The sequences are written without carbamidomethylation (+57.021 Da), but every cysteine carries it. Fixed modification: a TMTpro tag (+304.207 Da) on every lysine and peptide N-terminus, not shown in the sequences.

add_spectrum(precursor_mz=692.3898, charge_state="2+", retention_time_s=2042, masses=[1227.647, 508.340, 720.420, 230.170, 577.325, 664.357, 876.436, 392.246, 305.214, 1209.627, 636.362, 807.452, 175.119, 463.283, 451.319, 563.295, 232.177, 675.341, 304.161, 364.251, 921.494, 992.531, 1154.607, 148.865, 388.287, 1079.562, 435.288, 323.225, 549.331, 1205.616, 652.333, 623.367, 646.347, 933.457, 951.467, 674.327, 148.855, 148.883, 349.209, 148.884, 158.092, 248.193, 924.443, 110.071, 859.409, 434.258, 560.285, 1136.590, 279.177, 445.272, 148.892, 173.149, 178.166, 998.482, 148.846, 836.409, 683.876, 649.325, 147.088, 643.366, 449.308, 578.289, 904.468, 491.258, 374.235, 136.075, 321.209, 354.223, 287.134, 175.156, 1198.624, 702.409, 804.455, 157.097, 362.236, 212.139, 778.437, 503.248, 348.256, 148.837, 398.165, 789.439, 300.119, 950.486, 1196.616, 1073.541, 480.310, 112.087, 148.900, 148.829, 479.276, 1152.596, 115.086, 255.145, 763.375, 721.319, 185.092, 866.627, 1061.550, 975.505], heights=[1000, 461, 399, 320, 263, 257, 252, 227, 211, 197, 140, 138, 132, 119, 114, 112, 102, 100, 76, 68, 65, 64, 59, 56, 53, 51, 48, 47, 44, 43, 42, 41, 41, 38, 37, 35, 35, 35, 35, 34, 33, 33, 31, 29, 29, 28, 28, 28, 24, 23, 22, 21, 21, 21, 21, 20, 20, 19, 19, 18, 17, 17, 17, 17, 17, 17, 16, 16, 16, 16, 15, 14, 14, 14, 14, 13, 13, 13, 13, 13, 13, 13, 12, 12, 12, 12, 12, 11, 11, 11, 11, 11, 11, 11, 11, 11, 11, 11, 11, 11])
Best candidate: SANSPDGK
Chance of being right: 0.99
Molecular formula: C46[13C]14H100N12[15N]4O20; Monoisotopic mass: 1382.7651 Da; Error: -0.0 ppm; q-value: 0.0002; From protein: Elongation factor 2 (Eef2, P58252); Residues: 276-283; Taxon: Mus musculus; Observed mass: 1382.765 Da; Order taken from the database: none
Fragment assignments: {"y2": 508.340, "y4": 720.420, "b3": 577.325, "b4": 664.357, "b6": 876.436, "b1": 392.246, "whole tag": 305.214, "a4": 636.362, "y5": 807.452, "b2": 463.283, "y1": 451.319, "a1": 364.251, "y6": 921.494, "y7": 992.531, "a2": 435.288, "a3": 549.331, "y3": 623.367, "b4-18": 646.347, "b7": 933.457, "b6-17": 859.409, "b2-18": 445.272, "prec-17^2": 683.876, "y6-17": 904.468, "y4-18": 702.409, "int. SP-28": 157.097, "y5-18": 789.439, "int. SPD": 300.119, "int. SP": 185.092, "y7-17": 975.505}

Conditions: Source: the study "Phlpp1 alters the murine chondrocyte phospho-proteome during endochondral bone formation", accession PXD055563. Sample source (organism): Mus musculus. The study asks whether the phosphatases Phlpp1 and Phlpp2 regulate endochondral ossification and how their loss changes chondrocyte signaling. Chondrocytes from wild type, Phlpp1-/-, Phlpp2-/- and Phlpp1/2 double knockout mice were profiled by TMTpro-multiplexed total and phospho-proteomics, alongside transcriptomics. Conditions of this sample: material: chondrocytes; extract: total protein (unenriched); fraction: 03. The protease used was trypsin. Data were collected on Orbitrap Fusion Lumos.